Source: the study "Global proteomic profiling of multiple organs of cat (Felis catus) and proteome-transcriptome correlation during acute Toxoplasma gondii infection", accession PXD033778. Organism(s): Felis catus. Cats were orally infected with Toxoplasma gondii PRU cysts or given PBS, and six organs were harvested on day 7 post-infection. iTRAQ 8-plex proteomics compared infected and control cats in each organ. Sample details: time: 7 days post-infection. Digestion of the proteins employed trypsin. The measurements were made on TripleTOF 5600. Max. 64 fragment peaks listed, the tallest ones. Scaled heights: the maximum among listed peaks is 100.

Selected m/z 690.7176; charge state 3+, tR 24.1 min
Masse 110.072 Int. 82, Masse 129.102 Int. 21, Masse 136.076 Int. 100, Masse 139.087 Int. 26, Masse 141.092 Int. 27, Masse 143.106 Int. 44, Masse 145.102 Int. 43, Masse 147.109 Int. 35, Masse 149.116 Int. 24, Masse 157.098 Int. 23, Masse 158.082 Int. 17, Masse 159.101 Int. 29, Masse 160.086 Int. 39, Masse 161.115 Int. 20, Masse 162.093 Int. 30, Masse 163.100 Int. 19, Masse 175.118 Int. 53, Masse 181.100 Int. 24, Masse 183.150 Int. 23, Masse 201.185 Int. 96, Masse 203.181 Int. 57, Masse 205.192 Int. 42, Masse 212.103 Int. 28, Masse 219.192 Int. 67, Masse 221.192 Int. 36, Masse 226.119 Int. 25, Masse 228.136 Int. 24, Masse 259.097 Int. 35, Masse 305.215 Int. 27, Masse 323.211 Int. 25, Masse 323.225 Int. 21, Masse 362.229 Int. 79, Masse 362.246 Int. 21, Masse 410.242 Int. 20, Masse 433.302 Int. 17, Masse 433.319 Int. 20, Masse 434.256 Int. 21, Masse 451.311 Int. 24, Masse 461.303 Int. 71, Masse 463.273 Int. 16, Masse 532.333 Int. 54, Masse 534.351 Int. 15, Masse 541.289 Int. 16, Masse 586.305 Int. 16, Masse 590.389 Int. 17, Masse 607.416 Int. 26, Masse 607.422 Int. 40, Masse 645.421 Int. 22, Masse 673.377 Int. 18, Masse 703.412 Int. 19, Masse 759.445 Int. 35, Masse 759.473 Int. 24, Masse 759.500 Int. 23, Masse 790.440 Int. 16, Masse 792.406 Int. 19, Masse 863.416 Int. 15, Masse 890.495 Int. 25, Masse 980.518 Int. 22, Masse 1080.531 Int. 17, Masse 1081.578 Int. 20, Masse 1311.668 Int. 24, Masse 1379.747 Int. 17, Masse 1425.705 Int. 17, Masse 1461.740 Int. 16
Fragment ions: y1 +R = 175.118; y2 +K[+304.2054] = 607.422; y5 +EED = 980.518; y6 +T = 1081.578; y6++ = 541.289; y8 +MV = 1311.668; y9 +N = 1425.705; b1 +[+304.2054]-G = 362.229; b2 +V = 461.303; b3 +A = 532.333; b4 +I = 645.421; b5 +N = 759.473; b6 +M = 890.495; y2-NH3 = 590.389; a2 = 433.302
Sequences that fit:
1. [+304.2054]-GVAINMVTEEDK[+304.2054]R: very high, 99%
Molecular formula: C74[13C]14H152N24[15N]2O28S
Theoretical neutral mass: 2069.1400 Da
Intensity explained: 25%
Cleavages seen: 10 of 12
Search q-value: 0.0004
Protein's organism: Felis catus